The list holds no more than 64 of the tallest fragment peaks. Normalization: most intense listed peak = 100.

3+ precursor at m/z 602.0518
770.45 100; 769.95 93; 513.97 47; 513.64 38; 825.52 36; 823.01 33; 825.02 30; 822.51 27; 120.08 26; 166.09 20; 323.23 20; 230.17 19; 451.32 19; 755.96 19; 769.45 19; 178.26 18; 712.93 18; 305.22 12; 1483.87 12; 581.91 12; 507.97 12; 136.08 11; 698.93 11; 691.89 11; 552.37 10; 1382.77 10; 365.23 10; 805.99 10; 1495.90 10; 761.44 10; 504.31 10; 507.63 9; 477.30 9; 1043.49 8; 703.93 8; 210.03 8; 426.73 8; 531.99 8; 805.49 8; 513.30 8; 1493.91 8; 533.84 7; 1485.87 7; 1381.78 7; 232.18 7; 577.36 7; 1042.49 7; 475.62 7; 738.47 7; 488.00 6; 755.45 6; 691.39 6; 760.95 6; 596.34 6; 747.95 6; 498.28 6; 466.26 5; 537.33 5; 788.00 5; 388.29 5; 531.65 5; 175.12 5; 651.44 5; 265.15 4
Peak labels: y1+ at 451.32; y2+ at 552.37; y3+ at 651.44; y4+ at 738.47; b3++ at 477.30; b4++ at 533.84; b5++ at 577.36; tag ion at 305.22
Top hit: (+304.21)-SK(+304.21)ELSVTK(+304.21)
ID confidence: highly likely, 90%
Not ruled out: -
Modified residues: a TMTpro tag on the N-terminus, a TMTpro tag on K2 and a TMTpro tag on K8
Elemental formula: C62[13C]21H145N13[15N]6O23
Calculated monoisotopic mass: 1803.1287 Da
Precursor error: +2.7 ppm
Explained intensity: 8%
Protein match: FH1/FH2 domain-containing protein 3 (Fhod3, Q76LL6)
Position in protein: 1096-1103
Taxon: Mus musculus
Residues the ladder does not order: S1-E3

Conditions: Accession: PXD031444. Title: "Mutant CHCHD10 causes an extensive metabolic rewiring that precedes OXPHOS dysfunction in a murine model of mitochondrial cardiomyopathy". Sample from Mus musculus. Recorded for this sample: material: heart. Protease used: trypsin. MS2 spectra: HCD, acquired on Orbitrap Fusion Lumos.